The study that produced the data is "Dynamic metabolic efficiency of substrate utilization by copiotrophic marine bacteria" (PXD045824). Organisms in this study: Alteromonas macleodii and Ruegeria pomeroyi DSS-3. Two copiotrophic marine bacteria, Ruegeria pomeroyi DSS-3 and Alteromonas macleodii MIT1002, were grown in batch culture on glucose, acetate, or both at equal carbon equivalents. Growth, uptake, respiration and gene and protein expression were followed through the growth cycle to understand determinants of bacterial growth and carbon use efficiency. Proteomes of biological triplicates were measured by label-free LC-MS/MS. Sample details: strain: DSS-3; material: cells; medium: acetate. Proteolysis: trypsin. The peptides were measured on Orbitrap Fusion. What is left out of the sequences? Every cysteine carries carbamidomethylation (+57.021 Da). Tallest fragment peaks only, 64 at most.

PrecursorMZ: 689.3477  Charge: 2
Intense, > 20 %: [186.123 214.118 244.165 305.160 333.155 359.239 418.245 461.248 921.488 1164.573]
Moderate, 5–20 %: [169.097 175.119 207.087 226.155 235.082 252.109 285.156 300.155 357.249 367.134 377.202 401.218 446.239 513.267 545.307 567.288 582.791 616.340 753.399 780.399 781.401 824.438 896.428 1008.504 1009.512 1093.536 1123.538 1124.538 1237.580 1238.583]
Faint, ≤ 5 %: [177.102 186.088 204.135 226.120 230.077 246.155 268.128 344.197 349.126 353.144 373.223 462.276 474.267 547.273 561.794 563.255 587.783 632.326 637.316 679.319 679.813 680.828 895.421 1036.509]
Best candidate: NVAGDPAHAADLAR, 99%
Modifications: none; Theoretical neutral mass: 1376.6797 Da; Precursor mass error: +0.8 ppm; Share of listed intensity explained: 48%; Backbone bonds with an ion: 13 of 13; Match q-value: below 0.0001; Organism: Ruegeria pomeroyi; Precursor neutral mass: 1376.681 Da; Order taken from the database: none
Marked peaks:
- 169.097: int(PA)
- 175.119: y1+
- 186.123: a2+
- 214.118: b2+
- 246.155: y2+
- 268.128: b3-NH3+
- 285.156: b3+
- 300.155: int(ADL)
- 359.239: y3+
- 377.202: y7++
- 461.248: y9++
- 474.267: y4+
- 545.307: y5+
- 547.273: y11++
- 563.255: int(PAHAAD)
- 582.791: y12++
- 616.340: y6+
- 632.326: y13++
- 680.828: precursor-NH3++
- 753.399: y7+
- 824.438: y8+
- 921.488: y9+
- 1036.509: y10+
- 1093.536: y11+
- 1164.573: y12+